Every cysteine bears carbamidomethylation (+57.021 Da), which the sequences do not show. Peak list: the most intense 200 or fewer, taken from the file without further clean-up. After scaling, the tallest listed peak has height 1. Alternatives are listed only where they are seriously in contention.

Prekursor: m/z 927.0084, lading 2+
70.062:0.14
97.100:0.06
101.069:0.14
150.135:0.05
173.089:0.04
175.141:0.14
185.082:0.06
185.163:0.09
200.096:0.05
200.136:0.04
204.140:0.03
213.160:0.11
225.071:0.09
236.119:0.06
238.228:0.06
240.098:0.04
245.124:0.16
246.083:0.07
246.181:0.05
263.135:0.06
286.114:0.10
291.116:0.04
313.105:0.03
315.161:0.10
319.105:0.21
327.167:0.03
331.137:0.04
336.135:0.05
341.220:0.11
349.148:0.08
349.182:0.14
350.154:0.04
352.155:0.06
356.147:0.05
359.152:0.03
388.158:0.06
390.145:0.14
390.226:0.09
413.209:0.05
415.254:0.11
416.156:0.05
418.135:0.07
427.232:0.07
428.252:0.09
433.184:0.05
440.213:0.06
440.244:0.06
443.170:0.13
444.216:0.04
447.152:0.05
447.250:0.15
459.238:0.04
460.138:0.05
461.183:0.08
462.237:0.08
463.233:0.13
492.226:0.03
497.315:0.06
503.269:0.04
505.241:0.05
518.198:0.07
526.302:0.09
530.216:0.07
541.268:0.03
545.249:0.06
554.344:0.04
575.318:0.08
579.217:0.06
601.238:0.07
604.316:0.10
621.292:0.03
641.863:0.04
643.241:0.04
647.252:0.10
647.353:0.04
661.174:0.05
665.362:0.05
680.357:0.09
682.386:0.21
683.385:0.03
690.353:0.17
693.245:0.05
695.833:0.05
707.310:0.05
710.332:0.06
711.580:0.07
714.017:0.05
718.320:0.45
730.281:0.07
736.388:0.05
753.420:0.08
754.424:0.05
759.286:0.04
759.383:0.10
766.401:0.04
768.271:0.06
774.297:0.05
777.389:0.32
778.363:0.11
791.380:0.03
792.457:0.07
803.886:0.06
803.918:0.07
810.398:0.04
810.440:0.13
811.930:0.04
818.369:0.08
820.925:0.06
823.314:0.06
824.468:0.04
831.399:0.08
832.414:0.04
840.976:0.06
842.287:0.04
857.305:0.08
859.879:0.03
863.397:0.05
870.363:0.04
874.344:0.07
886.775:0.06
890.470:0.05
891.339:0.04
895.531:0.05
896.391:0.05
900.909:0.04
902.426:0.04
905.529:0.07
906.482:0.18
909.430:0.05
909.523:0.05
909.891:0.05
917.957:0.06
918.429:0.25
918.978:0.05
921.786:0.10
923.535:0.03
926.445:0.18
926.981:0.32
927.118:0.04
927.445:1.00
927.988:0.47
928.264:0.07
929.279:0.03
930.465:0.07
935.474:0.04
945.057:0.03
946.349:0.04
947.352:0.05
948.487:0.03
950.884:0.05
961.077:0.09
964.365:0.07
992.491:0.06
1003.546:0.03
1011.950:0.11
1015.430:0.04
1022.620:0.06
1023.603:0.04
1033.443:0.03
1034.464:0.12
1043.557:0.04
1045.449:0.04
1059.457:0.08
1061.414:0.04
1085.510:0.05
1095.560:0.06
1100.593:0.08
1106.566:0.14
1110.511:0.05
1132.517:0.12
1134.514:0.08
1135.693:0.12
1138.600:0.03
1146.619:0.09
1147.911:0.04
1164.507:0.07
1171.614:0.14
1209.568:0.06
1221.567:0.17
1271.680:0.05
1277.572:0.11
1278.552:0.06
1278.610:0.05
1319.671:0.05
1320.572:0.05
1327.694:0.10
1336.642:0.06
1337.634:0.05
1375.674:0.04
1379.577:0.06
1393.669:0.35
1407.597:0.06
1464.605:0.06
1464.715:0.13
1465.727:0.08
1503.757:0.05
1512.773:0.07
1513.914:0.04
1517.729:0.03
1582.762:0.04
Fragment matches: y6 = 718.320, b7 = 682.386, b10-NH3 = 906.482, P immonium = 70.062, y11 = 1171.614, Q immonium = 101.069, b9 = 810.440, b12 = 1135.693, b2 = 213.160, b3 = 341.220, y13 = 1327.694, a2 = 185.163, b5 = 526.302, y10 = 1100.593, b8 = 753.420, y7 = 831.399, y8 = 930.465, b10-H2O = 905.529, y15 = 1512.773, y16(2+) = 820.925, b11 = 1022.620, b8-NH3 = 736.388, b7-NH3 = 665.362, b8 iso1 = 754.424, a10 = 895.531, y16-H2O(2+) = 811.930, y9 = 1043.557, b10 = 923.535, y4 = 492.226, b7 iso1 = 683.385
Call: VLQGQGVAGIVLPESEEK
Confidence in the match: firm
PTMs: none; Elemental formula: C81H137N21O28; Precursor error: +4.3 ppm; Intensity explained: 18%; Bonds covered: 10 of 17; From protein: 11S seed storage protein (L484_010853, W9SME0); Location: 63-80; Neutral mass: 1852.002 Da; Specificity: one end was not made by the enzyme; Order not shown by the fragments: V1-L2, G4-Q5, G6-V7, P13-E14, S15-K18

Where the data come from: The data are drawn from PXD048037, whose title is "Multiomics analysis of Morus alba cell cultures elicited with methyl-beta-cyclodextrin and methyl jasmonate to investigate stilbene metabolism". The sample derives from Morus alba. Conditions of this sample: material: suspension culture cells; extract: total protein, phenol extraction, tryptic digest. Protease for the digest: trypsin. Instrument used: 6550 iFunnel Q-TOF LC/MS. Fragmentation used: CID.